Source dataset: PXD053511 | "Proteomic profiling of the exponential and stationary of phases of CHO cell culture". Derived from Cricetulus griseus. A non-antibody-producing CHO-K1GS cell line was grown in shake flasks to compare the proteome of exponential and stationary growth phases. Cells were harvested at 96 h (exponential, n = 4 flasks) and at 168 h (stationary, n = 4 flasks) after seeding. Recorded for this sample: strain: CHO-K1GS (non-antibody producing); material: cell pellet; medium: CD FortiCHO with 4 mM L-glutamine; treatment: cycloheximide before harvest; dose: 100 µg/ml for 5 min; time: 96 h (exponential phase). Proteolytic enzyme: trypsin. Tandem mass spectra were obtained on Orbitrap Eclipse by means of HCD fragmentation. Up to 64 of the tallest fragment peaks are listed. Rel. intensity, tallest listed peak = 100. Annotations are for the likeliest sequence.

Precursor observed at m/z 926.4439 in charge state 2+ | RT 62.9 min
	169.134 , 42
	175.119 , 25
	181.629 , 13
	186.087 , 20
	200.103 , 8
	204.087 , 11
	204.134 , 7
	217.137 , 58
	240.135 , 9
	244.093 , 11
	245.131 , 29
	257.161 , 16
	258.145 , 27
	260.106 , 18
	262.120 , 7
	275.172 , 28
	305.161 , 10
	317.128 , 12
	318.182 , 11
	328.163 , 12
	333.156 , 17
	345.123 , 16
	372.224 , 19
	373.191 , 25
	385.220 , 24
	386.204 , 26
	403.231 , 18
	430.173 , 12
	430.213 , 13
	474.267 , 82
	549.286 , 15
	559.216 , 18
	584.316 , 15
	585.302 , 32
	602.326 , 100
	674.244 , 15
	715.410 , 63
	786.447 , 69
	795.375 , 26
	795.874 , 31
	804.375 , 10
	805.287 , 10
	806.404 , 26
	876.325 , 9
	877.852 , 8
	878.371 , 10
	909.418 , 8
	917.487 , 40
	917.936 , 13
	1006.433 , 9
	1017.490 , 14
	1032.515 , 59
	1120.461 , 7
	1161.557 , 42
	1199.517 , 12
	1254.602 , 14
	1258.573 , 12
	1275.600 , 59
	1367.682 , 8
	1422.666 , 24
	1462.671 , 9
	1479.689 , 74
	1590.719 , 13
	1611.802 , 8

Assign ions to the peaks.
275.172  y_2 +QK
403.231  y_3 +Q
474.267  y_4 +A
602.326  y_5 +Q
715.410  y_6 +I
786.447  y_7 +A
917.487  y_8 +M
1032.515  y_9 +D
1161.557  y_10 +E
1275.600  y_11 +N
1422.666  y_12 +F
1479.689  y_13 +G
804.375  y_14²⁺ +Q
245.131  b_2 +LM
373.191  b_3 +Q
430.213  b_4 +G
257.161  y_2-H2O
258.145  y_2-NH3
385.220  y_3-H2O
386.204  y_3-NH3
585.302  y_5-NH3
1258.573  y_11-NH3
1462.671  y_13-NH3
1590.719  y_14-NH3
795.375  y_14-H2O²⁺
217.137  a_2
917.936  parent-NH3²⁺
186.087  internal QG
200.103  internal QA
244.093  internal NE
260.106  internal MQ
262.120  internal FN
317.128  internal MQG
328.163  internal QAQ
333.156  internal QGF
795.874  y_14-H2O²⁺ M+1

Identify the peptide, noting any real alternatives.
1. LMQGFNEDMAIQAQQK: 99%

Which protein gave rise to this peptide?
Histone acetyltransferase type B catalytic subunit (Hat1, A0A8C2LIU2), residues 305 to 320; the same sequence is also encoded elsewhere (other genes: 1).

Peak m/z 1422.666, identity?
The ion at m/z 1422.666 is y_12, corresponding to the last 12 residues (FNEDMAIQAQQK), charge 1+.